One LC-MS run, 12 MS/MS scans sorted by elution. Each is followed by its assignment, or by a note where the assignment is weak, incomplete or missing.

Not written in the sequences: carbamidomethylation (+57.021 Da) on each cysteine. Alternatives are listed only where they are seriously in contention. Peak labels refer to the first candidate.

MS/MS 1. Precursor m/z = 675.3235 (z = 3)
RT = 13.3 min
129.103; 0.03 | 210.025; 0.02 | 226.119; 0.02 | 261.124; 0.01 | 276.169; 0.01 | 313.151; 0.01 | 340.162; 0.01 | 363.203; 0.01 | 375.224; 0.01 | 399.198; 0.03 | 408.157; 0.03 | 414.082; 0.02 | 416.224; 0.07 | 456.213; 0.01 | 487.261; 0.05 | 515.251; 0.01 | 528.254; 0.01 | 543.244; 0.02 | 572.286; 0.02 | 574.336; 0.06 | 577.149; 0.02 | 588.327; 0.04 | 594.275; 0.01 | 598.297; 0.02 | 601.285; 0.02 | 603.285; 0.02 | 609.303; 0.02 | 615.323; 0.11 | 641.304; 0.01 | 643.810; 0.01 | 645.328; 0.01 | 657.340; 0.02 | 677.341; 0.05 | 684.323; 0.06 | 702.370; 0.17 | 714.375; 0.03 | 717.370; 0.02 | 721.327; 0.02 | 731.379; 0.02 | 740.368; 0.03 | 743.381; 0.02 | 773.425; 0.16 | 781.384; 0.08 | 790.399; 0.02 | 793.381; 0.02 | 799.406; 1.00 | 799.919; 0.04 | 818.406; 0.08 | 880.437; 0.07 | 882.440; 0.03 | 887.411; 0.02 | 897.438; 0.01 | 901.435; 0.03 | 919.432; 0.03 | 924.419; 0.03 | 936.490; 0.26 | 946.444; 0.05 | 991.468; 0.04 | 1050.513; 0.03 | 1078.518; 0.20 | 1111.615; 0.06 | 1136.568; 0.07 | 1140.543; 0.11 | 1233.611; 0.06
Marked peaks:
mz,ion
416.22,y4
487.26,y5
615.32,y6
799.41,y8
946.44,y9
276.17,b2
363.20,b3
818.41,b7
1078.52,b9
399.20,y4-NH3
598.30,y6-NH3
781.38,y8-H2O
882.44,y9-CH4SO
897.44,b8-H2O
226.12,PQ internal
261.12,PY internal
313.15,SPQ internal
408.16,PYM(ox) internal
Possible sequences:
  FKSPQTEPYM(ox)PSQAPGSR (highly likely)
Modified residues: oxidation on M10 | Explained intensity: 49% | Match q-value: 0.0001

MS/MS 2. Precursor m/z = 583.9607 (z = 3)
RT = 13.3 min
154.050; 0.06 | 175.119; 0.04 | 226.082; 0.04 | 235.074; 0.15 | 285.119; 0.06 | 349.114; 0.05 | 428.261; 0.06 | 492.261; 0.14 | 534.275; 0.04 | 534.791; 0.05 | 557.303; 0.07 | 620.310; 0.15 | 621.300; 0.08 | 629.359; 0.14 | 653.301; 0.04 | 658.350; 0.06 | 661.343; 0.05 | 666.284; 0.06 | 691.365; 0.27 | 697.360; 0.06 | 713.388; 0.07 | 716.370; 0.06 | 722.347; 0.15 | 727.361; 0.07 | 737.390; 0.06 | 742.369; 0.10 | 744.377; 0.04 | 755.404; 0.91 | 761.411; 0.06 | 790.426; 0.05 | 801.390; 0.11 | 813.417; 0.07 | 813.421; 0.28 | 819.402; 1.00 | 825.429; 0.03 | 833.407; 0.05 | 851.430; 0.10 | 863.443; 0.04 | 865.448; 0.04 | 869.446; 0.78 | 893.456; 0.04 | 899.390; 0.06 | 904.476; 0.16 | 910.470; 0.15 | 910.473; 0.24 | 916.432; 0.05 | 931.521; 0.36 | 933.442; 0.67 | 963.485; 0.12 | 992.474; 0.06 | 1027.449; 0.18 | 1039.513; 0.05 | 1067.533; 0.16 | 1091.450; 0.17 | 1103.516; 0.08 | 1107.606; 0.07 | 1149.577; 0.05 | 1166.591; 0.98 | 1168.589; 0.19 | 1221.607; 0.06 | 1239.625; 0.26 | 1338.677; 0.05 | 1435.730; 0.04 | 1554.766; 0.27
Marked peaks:
mz,ion
175.12,y1
691.37,y5
790.43,y6
904.48,y7
1067.53,y8
534.28,y8^2
1168.59,y9
1239.63,y10
620.31,y10^2
1338.68,y11
1435.73,y12
1221.61,y10-H2O
661.34,y11-NH3^2
226.08,b2-H2O
Possible sequences:
  ENAPVATYNVHEHLR (almost certain)
Modified residues: none | Explained intensity: 15% | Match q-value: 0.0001

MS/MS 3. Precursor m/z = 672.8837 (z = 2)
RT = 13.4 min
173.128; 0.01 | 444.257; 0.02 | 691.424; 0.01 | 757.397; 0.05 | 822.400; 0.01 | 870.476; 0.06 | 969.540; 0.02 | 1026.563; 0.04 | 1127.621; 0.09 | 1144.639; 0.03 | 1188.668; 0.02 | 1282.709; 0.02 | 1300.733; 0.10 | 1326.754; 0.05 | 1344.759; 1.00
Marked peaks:
mz,ion
444.26,y4
1144.64,y11
757.40,y7-NH3
870.48,y8-NH3
969.54,y9-NH3
1026.56,y10-NH3
1127.62,y11-NH3
173.13,a2
1344.76,parent
Possible sequences:
  TVTGVLSSRPTAR (about even)

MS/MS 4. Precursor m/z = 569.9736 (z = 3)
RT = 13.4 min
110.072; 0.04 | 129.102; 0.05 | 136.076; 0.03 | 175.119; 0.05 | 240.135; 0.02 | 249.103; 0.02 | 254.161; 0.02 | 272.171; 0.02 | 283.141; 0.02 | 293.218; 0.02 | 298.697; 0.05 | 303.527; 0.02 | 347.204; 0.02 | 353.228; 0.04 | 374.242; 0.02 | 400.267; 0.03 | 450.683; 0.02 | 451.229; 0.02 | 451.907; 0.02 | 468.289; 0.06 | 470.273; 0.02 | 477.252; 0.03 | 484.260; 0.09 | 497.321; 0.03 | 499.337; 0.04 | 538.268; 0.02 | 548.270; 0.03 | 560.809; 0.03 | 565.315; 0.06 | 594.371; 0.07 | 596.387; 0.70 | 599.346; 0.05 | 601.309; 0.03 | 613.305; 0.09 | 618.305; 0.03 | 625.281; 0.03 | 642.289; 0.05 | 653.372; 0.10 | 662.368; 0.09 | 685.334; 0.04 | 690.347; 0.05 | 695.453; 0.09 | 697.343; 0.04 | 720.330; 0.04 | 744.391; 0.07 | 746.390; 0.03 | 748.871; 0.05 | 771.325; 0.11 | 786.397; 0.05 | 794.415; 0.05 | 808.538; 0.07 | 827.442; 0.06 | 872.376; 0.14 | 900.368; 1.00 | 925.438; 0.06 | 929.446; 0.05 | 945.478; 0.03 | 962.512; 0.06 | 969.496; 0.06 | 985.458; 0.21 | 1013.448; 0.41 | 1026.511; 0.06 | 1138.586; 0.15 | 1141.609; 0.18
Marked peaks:
mz,ion
400.27,y3
499.34,y4
596.39,y5
298.70,y5^2
695.45,y6
808.54,y7
254.16,b2
642.29,b6
771.33,b7
900.37,b8
450.68,b8^2
1013.45,b9
129.10,y1-H2O
872.38,a8
985.46,a9
353.23,PVR internal
Possible sequences:
  RPGTDDEEIVPVRPK (almost certain)
Modified residues: none | Explained intensity: 57% | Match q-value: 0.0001

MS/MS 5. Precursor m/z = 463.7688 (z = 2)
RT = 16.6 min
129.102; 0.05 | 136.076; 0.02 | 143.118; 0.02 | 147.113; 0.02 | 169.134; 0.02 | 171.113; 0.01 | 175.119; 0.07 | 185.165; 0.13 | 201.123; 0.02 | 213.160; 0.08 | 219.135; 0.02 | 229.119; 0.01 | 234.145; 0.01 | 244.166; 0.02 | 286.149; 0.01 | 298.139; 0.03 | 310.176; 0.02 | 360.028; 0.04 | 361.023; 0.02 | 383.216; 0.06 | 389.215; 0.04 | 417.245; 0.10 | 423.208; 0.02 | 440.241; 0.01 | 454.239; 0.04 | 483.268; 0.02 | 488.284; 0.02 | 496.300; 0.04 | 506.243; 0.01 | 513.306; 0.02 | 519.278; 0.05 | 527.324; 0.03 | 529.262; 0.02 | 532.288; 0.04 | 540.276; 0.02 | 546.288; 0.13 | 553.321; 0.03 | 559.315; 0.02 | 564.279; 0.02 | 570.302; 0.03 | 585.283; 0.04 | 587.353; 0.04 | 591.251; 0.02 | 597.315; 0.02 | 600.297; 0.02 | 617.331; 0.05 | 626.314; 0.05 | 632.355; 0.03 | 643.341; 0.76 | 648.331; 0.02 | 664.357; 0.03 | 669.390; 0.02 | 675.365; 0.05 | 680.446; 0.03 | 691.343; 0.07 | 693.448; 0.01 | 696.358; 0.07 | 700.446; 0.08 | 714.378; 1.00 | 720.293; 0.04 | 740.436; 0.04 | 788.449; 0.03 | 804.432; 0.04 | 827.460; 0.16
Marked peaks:
mz,ion
175.12,y1
417.25,y3
546.29,y4
643.34,y5
714.38,y6
827.46,y7
213.16,b2
286.15,y2-H2O
529.26,y4-NH3
626.31,y5-NH3
185.17,a2
298.14,APE internal
Possible sequences:
  VIAPEIER (almost certain)
Modified residues: none | Explained intensity: 62% | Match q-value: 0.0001

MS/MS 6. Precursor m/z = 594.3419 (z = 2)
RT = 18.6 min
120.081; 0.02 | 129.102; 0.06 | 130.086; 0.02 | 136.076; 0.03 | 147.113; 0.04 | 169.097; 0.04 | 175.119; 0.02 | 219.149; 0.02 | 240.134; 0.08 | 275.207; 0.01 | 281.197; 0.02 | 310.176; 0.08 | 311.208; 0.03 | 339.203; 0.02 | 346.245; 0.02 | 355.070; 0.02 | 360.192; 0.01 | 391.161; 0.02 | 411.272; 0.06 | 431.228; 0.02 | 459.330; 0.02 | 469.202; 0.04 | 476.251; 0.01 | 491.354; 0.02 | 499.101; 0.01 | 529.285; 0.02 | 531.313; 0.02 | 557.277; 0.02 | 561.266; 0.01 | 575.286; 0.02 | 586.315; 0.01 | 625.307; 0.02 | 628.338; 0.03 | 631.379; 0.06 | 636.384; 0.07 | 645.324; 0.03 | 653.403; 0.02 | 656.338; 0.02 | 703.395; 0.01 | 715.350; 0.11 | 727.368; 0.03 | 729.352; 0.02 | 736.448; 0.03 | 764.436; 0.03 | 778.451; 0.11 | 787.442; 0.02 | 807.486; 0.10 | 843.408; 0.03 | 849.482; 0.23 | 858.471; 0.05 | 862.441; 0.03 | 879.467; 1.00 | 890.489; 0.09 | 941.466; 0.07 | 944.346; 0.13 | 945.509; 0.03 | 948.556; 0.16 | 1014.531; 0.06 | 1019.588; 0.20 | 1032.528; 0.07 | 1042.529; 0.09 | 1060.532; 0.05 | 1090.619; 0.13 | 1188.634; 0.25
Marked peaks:
mz,ion
147.11,y1
275.21,y2
346.25,y3
459.33,y4
631.38,y6
778.45,y7
849.48,y8
948.56,y9
1019.59,y10
1090.62,y11
169.10,b2
240.13,b3
339.20,b4
729.35,b8
129.10,y1-H2O
130.09,y1-NH3
311.21,a4
391.16,AFGD internal
120.08,imm F
Possible sequences:
  PAAVAFGDIAKK (almost certain)
Modified residues: none | Explained intensity: 30% | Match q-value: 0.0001

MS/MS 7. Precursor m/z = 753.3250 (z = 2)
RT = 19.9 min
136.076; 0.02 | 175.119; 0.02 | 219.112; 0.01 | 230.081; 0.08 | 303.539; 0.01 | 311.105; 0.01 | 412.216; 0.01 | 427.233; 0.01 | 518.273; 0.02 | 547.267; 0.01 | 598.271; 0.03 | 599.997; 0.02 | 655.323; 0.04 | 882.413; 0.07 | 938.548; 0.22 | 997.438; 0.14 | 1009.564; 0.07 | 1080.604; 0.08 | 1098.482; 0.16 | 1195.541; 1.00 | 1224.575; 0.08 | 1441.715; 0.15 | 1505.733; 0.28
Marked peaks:
mz,ion
175.12,y1
882.41,y7
997.44,y8
1098.48,y9
1195.54,y10
598.27,y10^2
311.11,b2
136.08,imm Y
Possible sequences:
  YM(ox)PTDCEAAYIR (highly likely)
Modified residues: oxidation on M2 | Explained intensity: 57% | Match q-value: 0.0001

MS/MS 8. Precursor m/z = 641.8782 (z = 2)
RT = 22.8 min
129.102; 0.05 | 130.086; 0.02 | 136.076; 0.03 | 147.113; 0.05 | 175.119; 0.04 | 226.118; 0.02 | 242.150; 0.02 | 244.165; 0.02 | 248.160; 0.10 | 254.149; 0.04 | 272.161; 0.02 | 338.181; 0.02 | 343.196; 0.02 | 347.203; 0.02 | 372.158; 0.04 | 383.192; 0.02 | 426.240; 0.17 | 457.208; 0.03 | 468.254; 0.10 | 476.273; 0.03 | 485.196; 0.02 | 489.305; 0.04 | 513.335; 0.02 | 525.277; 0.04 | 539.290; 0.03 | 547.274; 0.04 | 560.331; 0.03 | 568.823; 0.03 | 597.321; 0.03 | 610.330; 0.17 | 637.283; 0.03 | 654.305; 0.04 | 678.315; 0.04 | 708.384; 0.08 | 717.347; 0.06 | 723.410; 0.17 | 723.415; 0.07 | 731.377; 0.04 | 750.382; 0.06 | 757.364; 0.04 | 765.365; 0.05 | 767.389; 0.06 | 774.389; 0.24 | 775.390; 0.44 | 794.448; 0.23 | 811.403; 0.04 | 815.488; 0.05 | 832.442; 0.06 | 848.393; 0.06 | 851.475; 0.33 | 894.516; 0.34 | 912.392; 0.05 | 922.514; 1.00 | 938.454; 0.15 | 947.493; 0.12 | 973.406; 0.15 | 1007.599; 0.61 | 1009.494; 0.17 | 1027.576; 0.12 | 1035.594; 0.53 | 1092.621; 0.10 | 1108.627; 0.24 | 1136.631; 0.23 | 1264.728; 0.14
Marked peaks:
mz,ion
147.11,y1
248.16,y2
489.31,y5
560.33,y6
815.49,y9
1027.58,y11
468.25,b4
539.29,b5
610.33,b6
723.42,b7
794.45,b8
851.48,b9
426.24,b9^2
922.51,b10
1035.59,b11
1136.63,b12
568.82,b12^2
129.10,y1-H2O
130.09,y1-NH3
272.16,y6-NH3^2
1108.63,y12-H2O
894.52,a10
1007.60,a11
242.15,LAG internal
343.20,GALT internal
383.19,VPDA internal
Possible sequences:
  RVPDAALAGALTK (almost certain)
Modified residues: none | Explained intensity: 62% | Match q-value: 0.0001

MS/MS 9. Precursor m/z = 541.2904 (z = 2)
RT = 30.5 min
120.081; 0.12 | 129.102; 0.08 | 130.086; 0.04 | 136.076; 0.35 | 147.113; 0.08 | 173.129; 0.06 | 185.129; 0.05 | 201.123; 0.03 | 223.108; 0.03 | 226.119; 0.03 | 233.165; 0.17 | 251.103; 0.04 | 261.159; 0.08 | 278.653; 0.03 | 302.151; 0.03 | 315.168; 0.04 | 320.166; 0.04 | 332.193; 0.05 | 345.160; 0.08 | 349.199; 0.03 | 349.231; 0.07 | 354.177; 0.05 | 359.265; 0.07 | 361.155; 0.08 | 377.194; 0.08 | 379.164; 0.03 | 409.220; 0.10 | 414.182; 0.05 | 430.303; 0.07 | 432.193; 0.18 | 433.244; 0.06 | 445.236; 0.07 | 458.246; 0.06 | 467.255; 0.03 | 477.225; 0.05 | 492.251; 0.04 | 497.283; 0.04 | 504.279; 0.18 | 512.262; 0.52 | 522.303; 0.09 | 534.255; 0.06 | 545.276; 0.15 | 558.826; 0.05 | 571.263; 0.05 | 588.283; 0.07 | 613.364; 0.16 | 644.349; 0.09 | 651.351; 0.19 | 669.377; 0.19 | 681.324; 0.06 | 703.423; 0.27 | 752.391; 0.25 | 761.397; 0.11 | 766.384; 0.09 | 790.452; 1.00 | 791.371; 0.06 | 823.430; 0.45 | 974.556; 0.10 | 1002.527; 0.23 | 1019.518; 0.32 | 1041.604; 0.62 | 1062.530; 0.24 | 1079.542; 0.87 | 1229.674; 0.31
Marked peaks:
mz,ion
147.11,y1
359.27,y3
430.30,y4
703.42,y6
790.45,y7
379.16,b4
129.10,y1-H2O
130.09,y1-NH3
361.16,b4-H2O
345.16,CLA internal
432.19,SCLA internal
458.25,CLAL internal
136.08,imm Y
Possible sequences:
  GAYSCLALVK (almost certain)
Modified residues: only the fixed ones | Explained intensity: 26% | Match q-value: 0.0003

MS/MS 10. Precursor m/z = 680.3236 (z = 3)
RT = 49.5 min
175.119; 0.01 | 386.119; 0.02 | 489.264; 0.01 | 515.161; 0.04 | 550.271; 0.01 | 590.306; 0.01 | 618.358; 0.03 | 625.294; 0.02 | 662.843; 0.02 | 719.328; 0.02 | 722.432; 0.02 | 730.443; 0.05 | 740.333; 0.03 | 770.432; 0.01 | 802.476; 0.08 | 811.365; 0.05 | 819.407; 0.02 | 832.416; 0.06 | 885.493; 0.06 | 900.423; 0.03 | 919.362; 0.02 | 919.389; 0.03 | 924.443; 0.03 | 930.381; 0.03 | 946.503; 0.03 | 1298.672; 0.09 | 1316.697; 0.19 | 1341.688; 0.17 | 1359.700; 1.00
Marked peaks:
mz,ion
625.29,y4
740.33,y5
811.37,y6
924.44,y7
919.39,b8
Possible sequences:
  AYM(ox)ETHVAPVIADYWEK (highly likely)
Modified residues: oxidation on M3 | Explained intensity: 7% | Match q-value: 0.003

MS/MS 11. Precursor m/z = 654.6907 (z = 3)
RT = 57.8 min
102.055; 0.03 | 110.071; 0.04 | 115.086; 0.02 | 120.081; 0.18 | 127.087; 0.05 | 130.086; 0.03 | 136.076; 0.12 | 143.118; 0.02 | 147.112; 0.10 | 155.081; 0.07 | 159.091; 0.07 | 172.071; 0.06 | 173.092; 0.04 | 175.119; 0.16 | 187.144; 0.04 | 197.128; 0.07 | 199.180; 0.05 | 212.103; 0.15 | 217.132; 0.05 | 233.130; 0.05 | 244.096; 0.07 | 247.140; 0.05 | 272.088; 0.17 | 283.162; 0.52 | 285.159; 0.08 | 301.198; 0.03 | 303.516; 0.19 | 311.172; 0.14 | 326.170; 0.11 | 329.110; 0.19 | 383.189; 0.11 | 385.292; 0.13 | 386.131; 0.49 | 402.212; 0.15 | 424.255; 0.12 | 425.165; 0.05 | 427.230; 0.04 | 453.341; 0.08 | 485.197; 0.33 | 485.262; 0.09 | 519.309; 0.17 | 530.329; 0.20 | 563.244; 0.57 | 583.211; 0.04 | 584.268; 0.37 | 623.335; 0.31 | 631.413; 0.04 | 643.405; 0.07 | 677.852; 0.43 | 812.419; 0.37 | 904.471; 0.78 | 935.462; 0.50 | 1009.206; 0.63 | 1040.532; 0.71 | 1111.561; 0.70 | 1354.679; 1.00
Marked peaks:
mz,ion
175.12,y1
530.33,y4
1040.53,y9
1111.56,y10
1354.68,y13
677.85,y13^2
812.42,y16^2
212.10,PGG internal
311.17,PGGV internal
424.26,PGGVL internal
102.06,imm E
110.07,imm H
Possible sequences:
  LAPGGVLTAAAGCGHVLLER (highly likely)
Modified residues: only the fixed ones | Explained intensity: 35% | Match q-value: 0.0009

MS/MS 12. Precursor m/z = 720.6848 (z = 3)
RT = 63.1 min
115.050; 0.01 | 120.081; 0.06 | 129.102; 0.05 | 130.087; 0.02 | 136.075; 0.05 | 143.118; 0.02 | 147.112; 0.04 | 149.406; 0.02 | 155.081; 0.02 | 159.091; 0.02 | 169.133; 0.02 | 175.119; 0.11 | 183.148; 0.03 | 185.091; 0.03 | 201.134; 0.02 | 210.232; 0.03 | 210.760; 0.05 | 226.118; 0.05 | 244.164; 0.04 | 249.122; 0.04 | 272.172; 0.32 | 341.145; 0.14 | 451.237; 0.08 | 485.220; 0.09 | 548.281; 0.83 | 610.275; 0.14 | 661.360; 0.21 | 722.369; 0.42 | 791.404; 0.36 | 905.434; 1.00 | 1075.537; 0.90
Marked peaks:
mz,ion
175.12,y1
226.12,y3^2
548.28,y4
661.36,y5
905.43,y7
1075.54,y9
341.15,PQD internal
120.08,imm F
Possible sequences:
  ETPQDSVTVQGIDEIPFER (highly likely)
Modified residues: none | Explained intensity: 63% | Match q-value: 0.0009

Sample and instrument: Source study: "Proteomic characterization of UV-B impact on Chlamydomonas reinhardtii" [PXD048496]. The biological material was derived from Chlamydomonas reinhardtii. Recorded for this sample: material: cells, membrane-enriched pellet; treatment: control (UV-B blocked); time: 16 h; medium: High Salt Medium. Digestion protease: trypsin. Spectra from Q Exactive HF.